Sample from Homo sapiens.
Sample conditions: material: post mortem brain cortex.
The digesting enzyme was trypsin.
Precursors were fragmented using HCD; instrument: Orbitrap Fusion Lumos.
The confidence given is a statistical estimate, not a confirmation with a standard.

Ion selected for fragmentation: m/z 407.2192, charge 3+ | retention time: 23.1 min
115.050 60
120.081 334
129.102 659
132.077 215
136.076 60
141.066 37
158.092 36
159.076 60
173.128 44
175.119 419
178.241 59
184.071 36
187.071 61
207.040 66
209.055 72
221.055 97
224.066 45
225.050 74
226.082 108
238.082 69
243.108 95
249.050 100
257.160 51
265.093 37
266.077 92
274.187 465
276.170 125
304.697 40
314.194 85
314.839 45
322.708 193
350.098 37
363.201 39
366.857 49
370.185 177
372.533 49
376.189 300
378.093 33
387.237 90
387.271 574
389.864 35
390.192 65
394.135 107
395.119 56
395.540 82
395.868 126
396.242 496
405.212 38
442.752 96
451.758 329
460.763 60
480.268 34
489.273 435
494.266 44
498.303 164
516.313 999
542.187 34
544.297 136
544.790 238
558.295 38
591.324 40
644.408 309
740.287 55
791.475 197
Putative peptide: NQGEFKELVR [99%]
Modifications: none
Formula: C53H86N16O17
Theoretical neutral mass: 1218.6357 Da
Bonds covered: 8 of 9
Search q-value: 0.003
Fragment matches:
516.313  y4
387.271  y3
396.242  y6²⁺
274.187  y2
489.273  y8²⁺
175.119  y1
120.081  imm(F)
451.758  y7-H2O²⁺
644.408  y5
544.790  y9-NH3²⁺
791.475  y6
322.708  y5²⁺
498.303  y4-H2O
544.297  y9-H2O²⁺
276.170  int. FK
226.082  b2-NH3
243.108  b2
387.237  y6-H2O²⁺
314.194  y5-NH3²⁺
187.071  int. GE
460.763  y7²⁺
159.076  int. GE-CO
257.160  y2-NH3
405.212  int. EFK
158.092  y1-NH3
480.268  y8-H2O²⁺